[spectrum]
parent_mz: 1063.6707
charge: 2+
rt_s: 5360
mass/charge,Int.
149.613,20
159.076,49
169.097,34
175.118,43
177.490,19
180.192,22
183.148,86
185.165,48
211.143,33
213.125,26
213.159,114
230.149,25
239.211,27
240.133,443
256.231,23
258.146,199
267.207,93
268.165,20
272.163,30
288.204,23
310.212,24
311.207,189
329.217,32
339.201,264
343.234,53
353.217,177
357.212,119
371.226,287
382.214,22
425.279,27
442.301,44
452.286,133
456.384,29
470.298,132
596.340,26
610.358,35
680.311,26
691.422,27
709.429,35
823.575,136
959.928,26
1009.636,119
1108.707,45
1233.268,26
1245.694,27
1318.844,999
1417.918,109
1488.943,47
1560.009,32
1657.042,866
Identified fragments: y1 +R at 175.118 | y2 +L at 288.204 | y7 at 823.575 | y9 +GE at 1009.636 | y10 +V at 1108.707 | y12 +PI at 1318.844 | y13 +V at 1417.918 | y14 +A at 1488.943 | y15 +A at 1560.009 | y16 +P at 1657.042 | b2 +IV at 213.159 | b4 +TG at 371.226 | b5 +V at 470.298 | b8 +PAA at 709.429 | b4-H2O at 353.217 | b5-H2O at 452.286 | b8-H2O at 691.422 | a2 at 185.165 | a4 at 343.234 | a5 at 442.301 | internal TG at 159.076 | internal PA at 169.097 | internal PI-CO at 183.148 | internal PI at 211.143 | internal PAA at 240.133 | internal VTG at 258.146 | internal VPA at 268.165 | internal VPI at 310.212 | internal VPAA at 339.201 | internal VTGV at 357.212
Putative peptide: IVTGVPAAVPIVGEPLVLILR
Confidence: 0.99
Close rivals: none close
Modified residues: none; Mass error: +1.4 ppm; Intensity explained: 86%; Bond coverage: 12 of 20; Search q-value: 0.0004; Taxon: Phaeodactylum tricornutum; Stretches of unproven order: I1-V2, T3-G4, P10-I11, G13-E14, P15-I19

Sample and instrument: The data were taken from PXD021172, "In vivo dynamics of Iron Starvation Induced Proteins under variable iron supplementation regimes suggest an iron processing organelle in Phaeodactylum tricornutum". Species: Phaeodactylum tricornutum. Conditions of this sample: material: cells. The proteins underwent trypsin digestion. Spectra from Q Exactive Plus.